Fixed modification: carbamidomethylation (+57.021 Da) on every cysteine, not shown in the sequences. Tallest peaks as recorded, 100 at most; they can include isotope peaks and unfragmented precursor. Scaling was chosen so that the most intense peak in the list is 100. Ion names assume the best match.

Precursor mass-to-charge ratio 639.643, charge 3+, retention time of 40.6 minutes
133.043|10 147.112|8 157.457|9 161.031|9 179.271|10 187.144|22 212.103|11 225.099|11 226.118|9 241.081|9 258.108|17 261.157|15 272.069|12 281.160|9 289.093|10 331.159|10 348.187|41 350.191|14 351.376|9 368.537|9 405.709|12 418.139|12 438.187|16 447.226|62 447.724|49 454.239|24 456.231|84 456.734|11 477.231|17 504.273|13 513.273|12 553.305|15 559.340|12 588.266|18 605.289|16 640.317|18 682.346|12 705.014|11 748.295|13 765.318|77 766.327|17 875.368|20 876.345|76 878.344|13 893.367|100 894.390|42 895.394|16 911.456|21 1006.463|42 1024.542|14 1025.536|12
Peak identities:
147.112  y1 +K
261.157  y2 +N
348.187  y3 +S
477.231  y4 +E
605.289  y5 +Q
765.318  y6 +C
893.367  y7 +Q
1006.463  y8 +I
454.239  b4
553.305  b5 +V
682.346  b6 +E
405.709  b7++ +Q
911.456  b8 +T
456.231  b8++
1024.542  b9 +I
331.159  y3-NH3
588.266  y5-NH3
748.295  y6-NH3
875.368  y7-H2O
876.345  y7-NH3
438.187  y7-H2O++
447.226  b8-H2O++
225.099  internal SH
258.108  internal EQ
289.093  internal QC
418.139  internal CQE
133.043  imm C(cam)
447.724  b8-H2O++ M+1
456.734  b8++ M+1
766.327  y6 M+1
1025.536  b9 M+1
Candidate sequences:
- KTSHVEQTIQCQESNK | near certain
Chemical formula: C77H129N25O30S
Matched intensity: 76%
Neutral mass: 1915.907 Da

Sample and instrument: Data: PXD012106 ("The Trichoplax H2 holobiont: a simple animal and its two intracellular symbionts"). The analysed material came from Trichoplax sp. H2. Experimental condition: material: whole animals. Digestion: trypsin. Instrument used: Q Exactive. Fragmentation used: HCD.